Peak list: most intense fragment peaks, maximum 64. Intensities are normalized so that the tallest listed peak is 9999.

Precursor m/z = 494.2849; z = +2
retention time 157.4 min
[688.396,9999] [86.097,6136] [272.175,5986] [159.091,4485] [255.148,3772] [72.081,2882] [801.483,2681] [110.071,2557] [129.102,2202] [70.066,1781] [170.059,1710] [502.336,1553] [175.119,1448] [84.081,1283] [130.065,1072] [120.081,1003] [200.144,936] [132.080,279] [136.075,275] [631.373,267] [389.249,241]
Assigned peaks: 86.10 = imm L/I, 159.09 = imm W, 175.12 = y1, 272.18 = a2, 389.25 = y3, 502.34 = y4, 631.37 = y5, 688.40 = y6, 801.48 = y7
Ranking: {"WLGELITR": "very high"}
Elemental formula: C46H74N12O12 | Calculated monoisotopic mass: 986.5549 Da | Matched intensity: 62% | Backbone bonds with an ion: 6 of 7 | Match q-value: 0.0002 | Protein match: DNA polymerase III subunit alpha (dnaEA, Q88MG5) | Organism: Pseudomonas putida | Order taken from the database: I6-T7

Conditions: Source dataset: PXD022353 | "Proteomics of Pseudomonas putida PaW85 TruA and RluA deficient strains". Organism: Pseudomonas putida KT2440. Experimental condition: strain: PaW85 (KT2440 isogenic); material: whole cells; genotype: wild type; medium: M9 glucose + casamino acids; time: mid-log phase. The peptides result from digestion with trypsin. Mass spectrometer: LTQ Orbitrap XL.